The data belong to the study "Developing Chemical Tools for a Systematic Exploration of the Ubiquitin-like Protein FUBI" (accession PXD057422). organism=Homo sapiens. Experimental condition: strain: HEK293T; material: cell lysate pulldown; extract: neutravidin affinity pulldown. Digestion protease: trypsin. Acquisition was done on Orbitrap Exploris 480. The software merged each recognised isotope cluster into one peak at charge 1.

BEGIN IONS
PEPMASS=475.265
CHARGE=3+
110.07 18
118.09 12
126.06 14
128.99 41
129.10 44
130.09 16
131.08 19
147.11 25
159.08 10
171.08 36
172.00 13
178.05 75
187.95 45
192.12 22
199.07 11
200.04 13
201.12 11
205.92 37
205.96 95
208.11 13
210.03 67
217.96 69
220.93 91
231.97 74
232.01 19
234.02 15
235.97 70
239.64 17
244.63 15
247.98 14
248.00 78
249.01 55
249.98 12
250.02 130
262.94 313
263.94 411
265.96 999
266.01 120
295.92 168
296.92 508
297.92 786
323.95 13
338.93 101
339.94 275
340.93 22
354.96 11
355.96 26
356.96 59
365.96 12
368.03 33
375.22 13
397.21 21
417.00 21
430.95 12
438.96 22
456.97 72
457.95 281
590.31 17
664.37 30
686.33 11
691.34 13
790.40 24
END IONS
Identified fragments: nothing assigned
Candidates: unassigned
Observed mass: 1422.773 Da